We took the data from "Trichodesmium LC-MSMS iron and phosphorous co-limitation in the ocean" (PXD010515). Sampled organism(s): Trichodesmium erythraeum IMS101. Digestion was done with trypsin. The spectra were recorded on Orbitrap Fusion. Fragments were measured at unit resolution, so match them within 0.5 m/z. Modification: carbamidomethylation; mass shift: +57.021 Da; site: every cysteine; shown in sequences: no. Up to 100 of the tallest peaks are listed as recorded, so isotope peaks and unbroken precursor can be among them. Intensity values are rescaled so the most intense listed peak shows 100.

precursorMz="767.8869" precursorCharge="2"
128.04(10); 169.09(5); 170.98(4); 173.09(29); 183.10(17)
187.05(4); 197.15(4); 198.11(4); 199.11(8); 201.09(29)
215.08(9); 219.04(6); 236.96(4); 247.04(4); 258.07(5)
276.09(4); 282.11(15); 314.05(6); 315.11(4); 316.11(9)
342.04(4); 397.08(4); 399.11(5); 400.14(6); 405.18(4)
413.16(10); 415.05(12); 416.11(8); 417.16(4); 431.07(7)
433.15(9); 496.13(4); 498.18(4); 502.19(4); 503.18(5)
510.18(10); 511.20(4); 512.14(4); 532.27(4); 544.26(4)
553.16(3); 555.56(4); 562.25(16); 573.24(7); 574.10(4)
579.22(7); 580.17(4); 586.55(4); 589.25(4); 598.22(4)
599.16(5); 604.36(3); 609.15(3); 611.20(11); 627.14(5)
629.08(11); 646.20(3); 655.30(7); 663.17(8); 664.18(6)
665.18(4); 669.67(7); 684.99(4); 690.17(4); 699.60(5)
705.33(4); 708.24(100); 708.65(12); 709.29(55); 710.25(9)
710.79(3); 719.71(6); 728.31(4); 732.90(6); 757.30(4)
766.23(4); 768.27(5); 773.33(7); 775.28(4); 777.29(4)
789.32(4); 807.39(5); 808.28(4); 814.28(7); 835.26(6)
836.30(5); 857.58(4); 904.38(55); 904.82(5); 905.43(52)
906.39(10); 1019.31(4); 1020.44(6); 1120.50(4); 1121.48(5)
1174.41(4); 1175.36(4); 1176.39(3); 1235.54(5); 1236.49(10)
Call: VTVDTDPVPTSFEK (prob. 99%)
PTMs: none
Chemical formula: C68H107N15O25
Theoretical neutral mass: 1533.7563 Da
Intensity explained: 38%
Bonds covered: 9 of 13
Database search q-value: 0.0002
Observed mass: 1533.759 Da
Order not fixed by the main ion series: V1-T2, T5-D6, S11-F12, E13-K14
Annotation:
173.09  a(2)
183.10  b(2)-H2O
201.09  b(2)
258.07  y(2)-H2O
276.09  y(2)
282.11  b(3)-H2O
397.08  b(4)-H2O
405.18  y(3)-H2O
415.05  b(4)
498.18  b(5)-H2O
510.18  y(4)
511.20  y(4) M+1
611.20  y(5)
708.24  y(6)
728.31  b(7)
789.32  y(7)-H2O
807.39  y(7)
904.38  y(8)
1120.50  y(10)
1235.54  y(11)